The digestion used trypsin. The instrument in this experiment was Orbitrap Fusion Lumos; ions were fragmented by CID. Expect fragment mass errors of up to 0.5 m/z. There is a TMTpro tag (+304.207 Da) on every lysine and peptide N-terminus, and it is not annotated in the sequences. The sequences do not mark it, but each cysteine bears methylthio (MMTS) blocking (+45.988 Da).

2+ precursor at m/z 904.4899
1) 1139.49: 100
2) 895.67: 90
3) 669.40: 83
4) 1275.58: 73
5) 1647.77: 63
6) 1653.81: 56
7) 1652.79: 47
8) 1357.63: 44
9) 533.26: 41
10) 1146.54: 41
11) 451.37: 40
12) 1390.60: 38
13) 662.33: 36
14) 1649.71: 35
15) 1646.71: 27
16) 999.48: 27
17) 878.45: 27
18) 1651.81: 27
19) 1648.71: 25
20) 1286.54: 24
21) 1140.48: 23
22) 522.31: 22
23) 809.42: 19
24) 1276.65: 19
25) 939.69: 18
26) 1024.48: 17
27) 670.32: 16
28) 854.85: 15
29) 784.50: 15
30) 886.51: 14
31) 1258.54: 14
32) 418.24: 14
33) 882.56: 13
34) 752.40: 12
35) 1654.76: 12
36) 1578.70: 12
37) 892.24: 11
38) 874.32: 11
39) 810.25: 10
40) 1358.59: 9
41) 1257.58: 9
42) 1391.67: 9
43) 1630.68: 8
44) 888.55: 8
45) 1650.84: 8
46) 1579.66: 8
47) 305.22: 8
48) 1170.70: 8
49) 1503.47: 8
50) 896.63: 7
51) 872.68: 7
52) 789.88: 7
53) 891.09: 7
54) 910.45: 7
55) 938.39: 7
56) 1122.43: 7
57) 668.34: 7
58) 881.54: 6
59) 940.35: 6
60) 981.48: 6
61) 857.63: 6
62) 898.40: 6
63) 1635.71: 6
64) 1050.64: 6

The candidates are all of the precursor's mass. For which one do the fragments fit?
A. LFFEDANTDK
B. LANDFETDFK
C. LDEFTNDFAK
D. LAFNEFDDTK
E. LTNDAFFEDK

Which one? C, LDEFTNDFAK. The b and y ion matches total 4 for A, 4 for B, 18 for C, 4 for D and 4 for E.

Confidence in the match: high
Fragment assignments:
- b7, 1139.49
- p-H2O 2+, 895.67
- y3, 669.40
- y8, 1275.58
- b9, 1357.63
- b2, 533.26
- y7, 1146.54
- y1, 451.37
- y9, 1390.60
- b3, 662.33
- y6, 999.48
- b8, 1286.54
- b7 13C, 1140.48
- y2, 522.31
- b4, 809.42
- y8 13C, 1276.65
- b6, 1024.48
- y3 13C, 670.32
- y4, 784.50
- y8-NH3 or a8, 1258.54
- b1, 418.24
- b4 13C, 810.25
- b9 13C, 1358.59
- y8-H2O, 1257.58
- y9 13C, 1391.67
- b5, 910.45
- b7-NH3, 1122.43
- y5-NH3, 881.54
- y6-H2O, 981.48
- y5, 898.40